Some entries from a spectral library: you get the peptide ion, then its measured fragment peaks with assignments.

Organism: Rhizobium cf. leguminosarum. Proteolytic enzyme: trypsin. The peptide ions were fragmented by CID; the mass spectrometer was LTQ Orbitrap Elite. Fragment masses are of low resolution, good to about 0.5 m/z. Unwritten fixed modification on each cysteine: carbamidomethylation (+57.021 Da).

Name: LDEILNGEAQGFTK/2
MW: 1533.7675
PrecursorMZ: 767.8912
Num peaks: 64
248.0 10 y2
358.0 41 b3
395.0 10 y3
443.1 14 a4
452.1 34 y4
453.1 13
471.1 35 b4
472.1 13 b4 iso1
556.2 9 a5
566.2 10 b5-H2O
580.2 17 y5
584.1 29 b5
585.2 10 b5 iso1
651.2 40 y6
652.3 10 y6 iso1
653.3 10
653.7 9 y12^2+
654.1 23
655.3 10
668.2 15
681.2 14 b6-NH3
698.3 24 b6
750.2 26
750.7 15
751.2 9
758.8 25 precursor-H2O^2+
759.1 16
759.6 12
780.3 14 y7
781.2 10
837.3 58 y8
838.4 37 y8 iso1
867.5 11
868.3 12
869.3 10
884.3 11 b8
885.3 9
934.3 14 y9-NH3
935.1 10 y9-NH3 iso1
938.3 11 b9-NH3
951.4 100 y9
952.4 59 y9 iso1
953.4 14
955.0 9
955.5 12 b9
991.0 13
991.3 10
1025.9 74
1026.5 46
1026.9 16
1027.4 12
1047.5 20
1064.4 64 y10
1065.4 56
1066.4 22
1083.0 10
1083.4 24 b10
1084.1 9
1084.5 13
1177.5 9 y11
1178.5 11
1287.6 15 b12
1288.5 10
1388.5 9 b13
Posterior probability: 0.99

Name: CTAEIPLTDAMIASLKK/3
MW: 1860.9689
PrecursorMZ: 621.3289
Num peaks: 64
233.9 5
261.9 9
301.9 6
314.8 6
342.0 6
353.0 5
371.0 9
413.1 7
475.2 6
484.1 15
507.0 7
507.7 5
508.0 6
520.9 8
526.1 18
526.9 9
539.2 9 y10^2+
557.1 6
571.6 7
575.1 7 b5
585.1 32
586.2 7
589.2 7
595.1 7
600.8 6
603.2 23
603.7 9
604.1 14
609.5 28
612.2 15
612.6 21
644.3 57 y12^2+
644.7 30
645.2 22
659.3 7
666.0 7
666.3 5
689.9 11
700.8 27 y13^2+
701.4 24
702.1 21
703.2 7
759.3 42
765.3 32
765.8 34 y14^2+
784.8 13
788.7 39
789.3 18
790.2 12
797.1 6
800.9 100 y15^2+
801.3 86
801.8 39
809.1 6
830.4 38
831.4 17
845.7 7
846.3 6
851.7 6 y16^2+
852.3 5
856.3 8
856.9 8
901.4 15
1014.4 8
Posterior probability: 0.99

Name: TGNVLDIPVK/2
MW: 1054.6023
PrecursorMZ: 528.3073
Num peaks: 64
214.0 2
273.0 26 b3
301.0 2
327.0 6
328.0 5
343.1 42 y3
344.0 26
345.1 2
354.1 3 b4-H2O
355.0 4 b4-NH3
364.1 6
372.0 32 b4
373.1 5 b4 iso1
400.2 4
413.5 4
414.0 2
440.1 3
441.6 3
449.3 9 y8^2+
449.9 3
456.2 19 y4
457.2 9
467.2 5 b5-H2O
468.2 10 b5-NH3
469.2 3 b5-NH3 iso1
485.2 12 b5
486.2 2 b5 iso1
500.2 2
509.3 3
510.2 7
511.1 4
518.7 4
519.2 14 precursor-H2O^2+
519.6 21
520.2 9
565.1 5
571.3 36 y5
572.3 11 y5 iso1
582.2 4 b6-H2O
582.9 2
583.2 2
600.2 14 b6
601.2 4 b6 iso1
639.8 4
655.5 2
675.3 3
684.4 100 y6
685.4 31 y6 iso1
695.4 3
696.3 17 b7-NH3
697.3 5 b7-NH3 iso1
713.3 21 b7
714.0 4
714.4 5
727.3 12
728.4 4
735.2 2
783.4 20 y7
784.4 7 y7 iso1
810.4 3 b8
897.6 8
898.5 7
909.5 5 b9
910.4 2 b9 iso1
Posterior probability: 0.99

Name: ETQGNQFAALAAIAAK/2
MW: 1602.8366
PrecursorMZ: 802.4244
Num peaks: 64
289.0 29 y3
323.0 11
398.0 11 b4-H2O
402.0 20 y4
473.2 28 y5
511.0 10
512.1 12 b5-H2O
527.2 14 y6-NH3
540.2 16
544.2 48 y6
623.1 11
640.1 47 b6-H2O
641.1 18
657.3 57 y7
658.2 18 b6
678.3 20
678.7 18
687.3 67 y14^2+
687.7 38
728.3 51 y8
729.3 17 y8 iso1
738.2 13
745.2 17
745.6 15
767.0 11
767.5 15
768.6 11
770.2 29
775.9 30
779.3 13
784.6 77
785.3 50
786.5 10
787.3 37 b7-H2O
788.2 32
792.8 17
793.4 13 precursor-H2O^2+
793.7 16
841.2 18
858.3 15 b8-H2O
929.3 29 b9-H2O
930.4 13 b9-H2O iso1
931.5 10
944.8 13
946.5 100 y10
947.4 41 y10 iso1
994.3 13
1042.4 19 b10-H2O
1054.8 10
1074.5 42 y11
1075.5 22 y11 iso1
1113.4 15 b11-H2O
1114.4 12
1131.4 12 b11
1136.5 15
1184.5 17 b12-H2O
1185.4 13
1188.6 15 y12
1245.6 53 y13
1246.7 17 y13 iso1
1297.5 16 b13-H2O
1315.6 21 b13
1316.5 10 b13 iso1
1320.6 10
Posterior probability: 0.99

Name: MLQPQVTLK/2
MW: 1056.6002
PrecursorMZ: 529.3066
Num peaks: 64
171.9 4
214.9 4
216.9 19 a2
217.9 1
228.9 1
241.9 2
242.9 5
244.9 12 b2
260.0 1 y2
313.9 3
336.9 2
345.0 2 a3
361.0 5 y3
373.0 29 b3
374.1 3 b3 iso1
390.5 1
391.1 3
398.1 19 y7-H2O^2+
398.5 16
399.0 5
406.7 1
407.1 20 y7^2+
407.5 5
408.6 14
409.0 2
427.1 4
436.1 2
460.2 2 y4
463.4 2
463.7 5 y8^2+
464.1 5
470.0 1
473.2 7
511.2 2
511.6 4
512.1 4
513.1 2
519.1 3
520.2 2
520.6 8
521.1 3
588.3 2
632.3 7
633.2 1
684.2 2
685.3 100 y6
686.3 30 y6 iso1
692.2 4
692.7 2
697.3 3 b6
698.1 1 b6 iso1
745.3 4
796.4 6 y7-NH3
797.3 1 y7-NH3 iso1
798.3 2 b7
798.6 1
813.4 32 y7
814.4 12 y7 iso1
816.4 14
911.2 2 b8
912.2 2
926.4 4 y8
927.4 4
945.7 1
Posterior probability: 0.99